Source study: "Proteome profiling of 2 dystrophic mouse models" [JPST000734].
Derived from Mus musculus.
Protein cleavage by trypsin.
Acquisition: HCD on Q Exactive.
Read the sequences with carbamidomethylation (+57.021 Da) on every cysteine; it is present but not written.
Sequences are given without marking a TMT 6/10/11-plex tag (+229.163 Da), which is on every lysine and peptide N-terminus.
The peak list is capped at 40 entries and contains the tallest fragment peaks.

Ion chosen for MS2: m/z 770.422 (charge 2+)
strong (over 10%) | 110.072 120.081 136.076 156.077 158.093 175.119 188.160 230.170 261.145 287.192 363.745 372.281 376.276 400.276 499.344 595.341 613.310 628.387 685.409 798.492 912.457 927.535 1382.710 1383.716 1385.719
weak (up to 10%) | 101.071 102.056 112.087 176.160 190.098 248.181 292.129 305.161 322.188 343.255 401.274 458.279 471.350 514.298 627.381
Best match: GLVEGLEYQFR
Certainty: 0.99
Modified residues: only the fixed ones
Monoisotopic mass: 1538.8296 Da
Explained intensity: 69%
Bonds covered: 9 of 10
Protein match: Titin (Ttn, A2ASS6)
Organism: Mus musculus
Cleavage: one end was not made by the enzyme
Order not fixed by the main ion series: Y8-Q9
Ion assignments:
| m/z | ion |
|---|---|
| 101.071 | imm(Q) |
| 102.056 | imm(E) |
| 112.087 | imm(R-NH3) |
| 120.081 | imm(F) |
| 136.076 | imm(Y) |
| 158.093 | y1-NH3 |
| 175.119 | y1 |
| 230.170 | intact tag |
| 287.192 | b1 |
| 292.129 | internal YQ |
| 305.161 | y2-NH3 |
| 322.188 | y2 |
| 372.281 | a2 |
| 400.276 | b2 |
| 471.350 | a3 |
| 499.344 | b3 |
| 613.310 | y4 |
| 628.387 | b4 |
| 685.409 | b5 |
| 798.492 | b6 |
| 912.457 | y7 |
| 927.535 | b7 |